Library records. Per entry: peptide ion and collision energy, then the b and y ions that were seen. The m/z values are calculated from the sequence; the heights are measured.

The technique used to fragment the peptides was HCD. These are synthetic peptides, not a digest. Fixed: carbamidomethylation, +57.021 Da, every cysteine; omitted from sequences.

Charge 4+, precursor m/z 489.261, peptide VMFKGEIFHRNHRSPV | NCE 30
118.086 (3) y1+
215.139 (7) y2+
231.116 (7) b2+
302.171 (1) y3+
383.872 (3) y9+++
421.567 (1) y10+++
433.241 (3) y7++
483.588 (7) y12+++
501.771 (14) y8++
526.287 (34) y13+++
575.305 (80) y9++
580.635 (1) b14+++
612.986 (3) b15+++
618.990 (77) y15+++
623.332 (2) b10++
631.847 (11) y10++
692.344 (4) b6+
696.368 (6) y11++
724.879 (100) y12++
788.926 (28) y13++
805.428 (2) b7+
862.461 (11) y14++

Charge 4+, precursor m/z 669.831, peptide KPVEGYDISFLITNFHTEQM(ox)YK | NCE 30
147.113 (6) y1+
226.155 (2) b2+
310.176 (5) y2+
325.223 (7) b3+
395.193 (5) b7++
454.266 (3) b4+
457.212 (3) y3+
476.713 (6) y7++
495.251 (9) b9++
511.287 (4) b5+
550.247 (8) y8++
585.270 (6) y4+
607.269 (12) y9++
625.327 (1) b11++
657.793 (62) y10++
674.351 (12) b6+
714.335 (100) y11++
770.877 (61) y12++
789.378 (80) b7+
815.360 (14) y6+
844.411 (29) y13++
887.927 (24) y14++
902.462 (32) b8+
952.419 (18) y7+
989.494 (31) b9+
1099.488 (3) y8+
1136.562 (23) b10+
1213.531 (5) y9+
1249.646 (3) b11+
1314.578 (9) y10+

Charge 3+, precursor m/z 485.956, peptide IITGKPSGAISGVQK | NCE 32
147.113 (17) y1+
227.175 (27) b2+
259.650 (2) y5++
275.171 (14) y2+
328.223 (1) b3+
374.240 (3) y3+
431.261 (12) y4+
472.264 (17) y10++
518.293 (32) y5+
536.311 (12) y11++
564.822 (8) y12++
615.346 (56) y13++
631.377 (8) y6+
671.888 (16) y14++
702.414 (2) y7+
754.446 (2) b8+
759.436 (7) y8+
825.483 (7) b9+
846.468 (8) y9+
943.521 (100) y10+
1128.637 (1) y12+

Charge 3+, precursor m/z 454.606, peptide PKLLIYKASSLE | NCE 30
148.060 (100) y1+
226.155 (22) b2+
261.145 (7) y2+
339.239 (14) b3+
452.323 (19) b4+
464.305 (3) b8++
507.821 (4) b9++
551.337 (18) b10++
565.407 (15) b5+
607.879 (2) b11++
634.341 (3) y6+
728.471 (11) b6+
797.404 (4) y7+
856.565 (3) b7+
927.603 (3) b8+
1101.667 (3) b10+

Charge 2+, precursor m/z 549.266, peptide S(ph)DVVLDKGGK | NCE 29
147.113 (13) y1+
261.156 (12) y3+
283.033 (5) b2+
358.719 (10) y7++
382.101 (26) b3+
389.251 (23) y4+
408.253 (22) y8++
465.766 (4) y9++
481.169 (5) b4+
504.278 (31) y5+
617.362 (76) y6+
716.430 (100) y7+
815.499 (9) y8+
930.525 (4) y9+

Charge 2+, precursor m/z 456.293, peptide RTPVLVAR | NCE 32
175.119 (100) y1+
246.156 (6) y2+
258.156 (12) b2+
327.719 (15) y6++
345.224 (6) y3+
369.237 (3) b7++
378.242 (5) y7++
454.277 (23) b4+
458.309 (16) y4+
557.377 (9) y5+
567.361 (57) b5+
654.430 (83) y6+
666.430 (36) b6+
737.467 (31) b7+
755.477 (57) y7+

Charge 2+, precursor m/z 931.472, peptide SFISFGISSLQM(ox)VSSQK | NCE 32
147.113 (16) y1+
235.108 (100) b2+
275.171 (7) y2+
348.192 (27) b3+
362.203 (28) y3+
435.224 (19) b4+
449.235 (54) y4+
548.304 (20) y5+
639.314 (12) b6+
695.339 (27) y6+
752.398 (7) b7+
823.398 (22) y7+
936.482 (19) y8+
1023.514 (26) y9+
1110.546 (89) y10+
1223.630 (13) y11+
1280.651 (48) y12+
1427.720 (15) y13+
1514.752 (20) y14+

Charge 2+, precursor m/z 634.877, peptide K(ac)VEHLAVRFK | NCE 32
147.113 (92) y1+
270.181 (82) b2+
294.181 (39) y2+
399.224 (47) b3+
435.769 (19) y7++
488.290 (40) b8++
536.283 (63) b4+
549.351 (21) y4+
620.388 (100) y5+
733.472 (54) y6+
870.531 (49) y7+
999.573 (45) y8+

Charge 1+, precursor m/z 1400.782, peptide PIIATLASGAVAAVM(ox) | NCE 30
166.053 (27) y1+
211.144 (80) b2+
324.228 (67) b3+
395.265 (83) b4+
496.313 (89) b5+
609.397 (65) b6+
680.434 (86) b7+
767.466 (57) b8+
824.488 (57) b9+
895.525 (100) b10+
994.593 (42) b11+
1065.630 (41) b12+

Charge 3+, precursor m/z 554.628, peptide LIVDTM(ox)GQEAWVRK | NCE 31
147.113 (11) y1+
227.175 (33) b2+
303.214 (8) y2+
402.282 (7) y3+
487.264 (3) y8++
560.782 (6) y9++
588.362 (10) y4+
611.306 (28) y10++
659.399 (10) y5+
668.819 (36) y11++
718.354 (100) y12++
774.896 (26) y13++
788.441 (9) y6+
916.500 (2) y7+
973.521 (12) y8+
1120.557 (2) y9+
1336.631 (2) y11+